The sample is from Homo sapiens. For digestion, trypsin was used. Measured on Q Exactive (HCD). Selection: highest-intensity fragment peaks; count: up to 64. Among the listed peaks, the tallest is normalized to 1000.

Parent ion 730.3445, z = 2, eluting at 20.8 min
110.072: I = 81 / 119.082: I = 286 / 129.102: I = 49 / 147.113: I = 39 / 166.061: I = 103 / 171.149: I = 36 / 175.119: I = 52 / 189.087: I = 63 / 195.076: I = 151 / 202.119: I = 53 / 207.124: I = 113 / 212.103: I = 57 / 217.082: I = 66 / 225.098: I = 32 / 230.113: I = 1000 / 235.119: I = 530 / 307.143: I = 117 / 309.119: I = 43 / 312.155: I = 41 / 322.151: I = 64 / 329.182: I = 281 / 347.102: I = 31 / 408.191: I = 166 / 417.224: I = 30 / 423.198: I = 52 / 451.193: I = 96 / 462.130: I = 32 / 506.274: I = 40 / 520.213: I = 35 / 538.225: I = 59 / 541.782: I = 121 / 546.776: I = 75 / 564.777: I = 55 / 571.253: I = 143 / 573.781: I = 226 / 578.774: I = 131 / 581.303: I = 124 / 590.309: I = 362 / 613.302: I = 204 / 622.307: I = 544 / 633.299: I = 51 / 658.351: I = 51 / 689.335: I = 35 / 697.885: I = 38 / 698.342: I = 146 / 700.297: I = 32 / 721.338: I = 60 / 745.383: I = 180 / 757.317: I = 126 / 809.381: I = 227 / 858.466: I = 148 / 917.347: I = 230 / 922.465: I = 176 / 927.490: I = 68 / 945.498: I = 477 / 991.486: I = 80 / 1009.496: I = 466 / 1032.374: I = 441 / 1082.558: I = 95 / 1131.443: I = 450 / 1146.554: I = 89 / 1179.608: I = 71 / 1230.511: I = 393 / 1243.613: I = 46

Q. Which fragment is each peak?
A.
* 175.119 = y1 +R
* 322.151 = y2 +M(+15.99)
* 506.274 = y4 +AL
* 809.381 = y7 +SSE
* 922.465 = y8 +L
* 1009.496 = y9 +S
* 1146.554 = y10 +H
* 573.781 = y10++
* 1243.613 = y11 +P
* 622.307 = y11++
* 217.082 = b2 +SE
* 451.193 = b4 +PH
* 538.225 = b5 +S
* 417.224 = y3-H2O
* 658.351 = y6-CH4SO
* 745.383 = y7-CH4SO
* 858.466 = y8-CH4SO
* 945.498 = y9-CH4SO
* 991.486 = y9-H2O
* 1082.558 = y10-CH4SO
* 541.782 = y10-CH4SO++
* 564.777 = y10-H2O++
* 1179.608 = y11-CH4SO
* 590.309 = y11-CH4SO++
* 613.302 = y11-H2O++
* 520.213 = b5-H2O
* 633.299 = b6-H2O
* 189.087 = a2
* 423.198 = a4
* 698.342 = p-CH4SO++
* 721.338 = p-H2O++
* 110.072 = imm. H

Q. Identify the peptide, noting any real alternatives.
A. SEPHSLSSEALM(+15.99)R [secure]
Likely also present: TQVVDC(+57.02)GEYTC(+57.02)K (2+, m/z 730.31): y1 147.113, b2 230.113, y2 307.143, b3 329.182, y3 408.191, y4 571.253, y5 700.297, y6 757.317, y7 917.347, y8 1032.374, y9 1131.443, y10 1230.511